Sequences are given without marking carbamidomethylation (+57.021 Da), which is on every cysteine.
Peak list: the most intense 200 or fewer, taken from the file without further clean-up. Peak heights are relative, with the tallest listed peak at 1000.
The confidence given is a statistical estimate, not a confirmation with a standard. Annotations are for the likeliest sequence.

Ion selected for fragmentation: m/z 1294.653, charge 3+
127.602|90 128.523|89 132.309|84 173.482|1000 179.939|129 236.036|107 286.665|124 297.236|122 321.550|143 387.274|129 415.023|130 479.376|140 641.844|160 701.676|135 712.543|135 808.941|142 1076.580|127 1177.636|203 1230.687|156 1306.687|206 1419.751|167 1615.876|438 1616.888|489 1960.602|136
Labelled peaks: 1076.58 y10; 1177.64 y11 +T; 1306.69 y12 +E; 1419.75 y13 +I; 1615.88 y15 +PV; 1616.89 y15+i
Call: IAELSEDDQKIFTDLQSEGFPVIETSTLTEEGVIK 0.60

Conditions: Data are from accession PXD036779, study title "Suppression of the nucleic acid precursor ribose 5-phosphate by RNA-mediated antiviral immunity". Species: Homo sapiens. The study asks how the antiviral kinase PKR changes host glucose metabolism, and proposes that it phosphorylates and inhibits ribose 5-phosphate isomerase A (RPIA). In this proteomics part, split-Venus-tagged RPIA was co-expressed in PKR-suppressed HEK293 cells with either wild-type PKR or kinase-dead PKR (K296R). Complexes were captured by GFP-Trap to map phosphorylated residues. Experimental condition: strain: HEK293 (PKR suppressed); material: cells; time: 48 h after transfection; extract: GFP-Trap pull-down, tryptic digest. For digestion, trypsin was used. Instrument of acquisition: Orbitrap Fusion.